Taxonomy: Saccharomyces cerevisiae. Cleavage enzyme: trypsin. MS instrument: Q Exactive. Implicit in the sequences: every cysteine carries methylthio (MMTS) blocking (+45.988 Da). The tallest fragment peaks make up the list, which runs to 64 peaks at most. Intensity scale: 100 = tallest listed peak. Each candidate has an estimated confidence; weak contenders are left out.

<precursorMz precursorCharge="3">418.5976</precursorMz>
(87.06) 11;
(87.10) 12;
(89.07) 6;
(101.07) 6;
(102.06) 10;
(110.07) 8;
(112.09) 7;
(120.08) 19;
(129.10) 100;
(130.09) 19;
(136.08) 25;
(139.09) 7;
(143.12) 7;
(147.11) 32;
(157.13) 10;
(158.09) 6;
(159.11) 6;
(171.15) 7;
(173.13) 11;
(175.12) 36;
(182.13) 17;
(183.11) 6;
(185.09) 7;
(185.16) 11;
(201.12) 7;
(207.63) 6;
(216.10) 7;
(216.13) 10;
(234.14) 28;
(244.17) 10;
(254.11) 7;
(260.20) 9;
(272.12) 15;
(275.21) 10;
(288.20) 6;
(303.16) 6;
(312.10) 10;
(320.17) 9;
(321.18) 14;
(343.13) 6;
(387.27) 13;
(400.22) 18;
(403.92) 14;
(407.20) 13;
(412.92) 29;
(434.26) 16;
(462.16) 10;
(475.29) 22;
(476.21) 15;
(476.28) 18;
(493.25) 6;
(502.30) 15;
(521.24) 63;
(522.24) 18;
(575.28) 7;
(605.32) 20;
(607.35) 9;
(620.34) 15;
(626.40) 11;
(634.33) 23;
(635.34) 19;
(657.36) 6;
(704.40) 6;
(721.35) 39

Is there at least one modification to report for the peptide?
No.

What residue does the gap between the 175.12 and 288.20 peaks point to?
It works out to 113.08, which fits leucine or isoleucine (L/I) (residue mass 113.08).

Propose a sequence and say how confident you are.
TRRPLKDVLR
P(correct): 99%
Alternatives: none

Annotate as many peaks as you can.
112.09 = imm(R-NH3), 158.09 = y1-NH3, 175.12 = y1, 207.63 = b3++, 288.20 = y2, 387.27 = y3, 412.92 = precursor-NH3+++, 434.26 = b7++, 502.30 = y4

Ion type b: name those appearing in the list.
b3 and b7.